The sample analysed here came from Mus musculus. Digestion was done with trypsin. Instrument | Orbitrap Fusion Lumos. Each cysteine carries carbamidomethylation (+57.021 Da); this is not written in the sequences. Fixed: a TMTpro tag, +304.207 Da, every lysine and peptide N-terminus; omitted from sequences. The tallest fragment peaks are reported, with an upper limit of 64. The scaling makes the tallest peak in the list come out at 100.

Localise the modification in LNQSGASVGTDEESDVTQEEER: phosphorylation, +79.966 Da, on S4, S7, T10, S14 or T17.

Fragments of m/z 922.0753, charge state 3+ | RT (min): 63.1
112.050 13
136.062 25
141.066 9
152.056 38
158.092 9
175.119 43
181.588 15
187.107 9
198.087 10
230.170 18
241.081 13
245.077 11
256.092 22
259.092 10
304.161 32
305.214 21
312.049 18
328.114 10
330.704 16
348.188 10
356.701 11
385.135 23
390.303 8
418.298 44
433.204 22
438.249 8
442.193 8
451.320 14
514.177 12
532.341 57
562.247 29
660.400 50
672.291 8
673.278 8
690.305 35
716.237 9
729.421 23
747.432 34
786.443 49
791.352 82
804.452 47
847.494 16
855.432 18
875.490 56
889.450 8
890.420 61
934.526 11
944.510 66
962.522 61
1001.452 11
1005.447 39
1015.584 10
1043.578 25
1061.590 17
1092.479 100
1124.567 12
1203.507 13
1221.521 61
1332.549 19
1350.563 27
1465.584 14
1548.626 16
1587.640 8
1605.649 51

When tested against b7 at 962.522 and b8 at 1061.590, the placement at T10 holds and the placement at S7 does not. What is seen for y9 at 1092.479, y10 at 1221.521 and y11 at 1350.563 fits T10 and does not fit S14. b5 at 804.452, b6 at 875.490 and b7 at 962.522 can be matched with the modification on T10, but not with it on S4. T10 bears the modification, and the peptide is LNQSGASVGT(+79.97)DEESDVTQEEER.

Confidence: 99%
Peak identities: 1092.479 y9 | 791.352 y6 | 944.510 b7-H2O | 1221.521 y10 | 962.522 b7 | 890.420 y7 | 532.341 b2 | 875.490 b6 | 1605.649 y14-H3PO4 | 660.400 b3 | 786.443 b5-H2O | 804.452 b5 | 418.298 b1 | 175.119 y1 | 1005.447 y8 | 690.305 y5 | 747.432 b4 | 304.161 y2 | 562.247 y4 | 1350.563 y11 | 1043.578 b8-H2O | 729.421 b4-H2O | 433.204 y3 | 305.214 whole tag | 1332.549 y11-H2O | 1061.590 b8 | 847.494 a6 | 1548.626 y13-H3PO4 | 1465.584 y12 | 241.081 int. EE-H2O | 1203.507 y10-H2O | 245.077 int. DE | 934.526 a7 | 259.092 int. EE | 158.092 y1-NH3 | 187.107 int. SV | 673.278 y5-NH3 | 390.303 a1 | 672.291 y5-H2O